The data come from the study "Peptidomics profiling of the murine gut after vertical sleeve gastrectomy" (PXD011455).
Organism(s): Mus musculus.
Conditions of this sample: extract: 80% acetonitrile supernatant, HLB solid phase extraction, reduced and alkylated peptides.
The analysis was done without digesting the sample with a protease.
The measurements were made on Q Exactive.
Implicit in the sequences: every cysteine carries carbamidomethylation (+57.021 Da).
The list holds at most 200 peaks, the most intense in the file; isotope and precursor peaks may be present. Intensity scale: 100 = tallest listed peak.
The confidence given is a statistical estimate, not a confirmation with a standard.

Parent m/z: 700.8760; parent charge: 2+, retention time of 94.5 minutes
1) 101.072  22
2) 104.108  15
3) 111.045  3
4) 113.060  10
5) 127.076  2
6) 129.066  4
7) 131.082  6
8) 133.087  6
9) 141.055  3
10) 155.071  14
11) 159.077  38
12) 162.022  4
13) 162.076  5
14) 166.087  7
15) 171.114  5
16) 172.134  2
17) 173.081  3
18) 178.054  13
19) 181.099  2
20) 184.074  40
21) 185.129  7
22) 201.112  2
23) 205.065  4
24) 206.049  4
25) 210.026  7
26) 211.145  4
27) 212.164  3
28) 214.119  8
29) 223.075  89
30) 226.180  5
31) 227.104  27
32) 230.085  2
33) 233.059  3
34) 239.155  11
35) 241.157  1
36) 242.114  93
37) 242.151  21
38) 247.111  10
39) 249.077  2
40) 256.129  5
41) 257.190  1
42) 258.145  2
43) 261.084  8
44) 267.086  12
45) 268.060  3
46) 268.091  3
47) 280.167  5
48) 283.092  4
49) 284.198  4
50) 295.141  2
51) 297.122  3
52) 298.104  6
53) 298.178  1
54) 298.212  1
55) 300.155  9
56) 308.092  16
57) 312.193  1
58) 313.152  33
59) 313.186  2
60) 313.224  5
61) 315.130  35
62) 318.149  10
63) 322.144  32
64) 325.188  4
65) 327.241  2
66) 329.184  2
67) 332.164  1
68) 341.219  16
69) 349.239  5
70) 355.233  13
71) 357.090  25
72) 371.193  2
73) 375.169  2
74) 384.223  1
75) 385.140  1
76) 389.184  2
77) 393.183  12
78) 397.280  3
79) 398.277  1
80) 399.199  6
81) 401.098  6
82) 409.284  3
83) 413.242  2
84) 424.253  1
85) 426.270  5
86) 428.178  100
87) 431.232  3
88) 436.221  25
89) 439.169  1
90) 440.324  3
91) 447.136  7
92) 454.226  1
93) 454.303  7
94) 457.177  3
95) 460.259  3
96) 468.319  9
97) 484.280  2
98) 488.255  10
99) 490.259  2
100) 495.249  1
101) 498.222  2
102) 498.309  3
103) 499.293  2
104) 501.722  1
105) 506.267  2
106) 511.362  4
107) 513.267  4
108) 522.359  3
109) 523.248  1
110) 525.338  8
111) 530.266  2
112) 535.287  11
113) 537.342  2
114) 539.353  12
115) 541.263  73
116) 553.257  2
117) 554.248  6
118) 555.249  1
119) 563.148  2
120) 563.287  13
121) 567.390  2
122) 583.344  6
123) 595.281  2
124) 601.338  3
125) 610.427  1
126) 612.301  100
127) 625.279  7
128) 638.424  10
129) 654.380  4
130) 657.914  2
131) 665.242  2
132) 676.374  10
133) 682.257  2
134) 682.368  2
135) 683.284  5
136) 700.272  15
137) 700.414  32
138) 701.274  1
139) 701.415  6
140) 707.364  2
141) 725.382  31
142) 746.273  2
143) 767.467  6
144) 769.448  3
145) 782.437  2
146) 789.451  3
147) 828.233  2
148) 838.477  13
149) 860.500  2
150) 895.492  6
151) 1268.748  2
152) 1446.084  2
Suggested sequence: [+42.0106]-AQADIALIGLAVM[+15.9949]G
ID confidence: 0.99
Close rivals: none
Modifications: acetylation on the N-terminus and oxidation on M13 | Monoisotopic mass: 1399.7381 Da | Error: -0.5 ppm | Intensity explained: 58% | Organism: Mus musculus
Labelled peaks: 223.075 (y2 +M[+15.9949]G), 322.144 (y3 +V), 393.183 (y4 +A), 506.267 (y5 +L), 563.287 (y6 +G), 676.374 (y7 +I), 789.451 (y8 +L), 860.500 (y9 +A), 242.114 (b2 +[+42.0106]-AQ), 313.152 (b3 +A), 428.178 (b4 +D), 541.263 (b5 +I), 612.301 (b6 +A), 725.382 (b7 +L), 838.477 (b8 +I), 895.492 (b9 +G), 159.077 (y2-CH4SO), 205.065 (y2-H2O), 258.145 (y3-CH4SO), 329.184 (y4-CH4SO), 375.169 (y4-H2O), 499.293 (y6-CH4SO), 295.141 (b3-H2O), 523.248 (b5-H2O), 214.119 (a2), 513.267 (a5), 171.114 (int(IG)), 185.129 (int(IA)), 242.151 (int(GLA)), 247.111 (int(VM[+15.9949])), 284.198 (int(LIG)), 298.212 (int(IAL)), 300.155 (int(ADI)), 315.130 (int(QAD)), 318.149 (int(AVM[+15.9949])), 341.219 (int(GLAV)), 355.233 (int(ALIG)), 371.193 (int(ADIA)), 397.280 (int(LIGL)), 413.242 (int(DIAL)), 431.232 (int(LAVM[+15.9949])), 101.072 (immonium Q)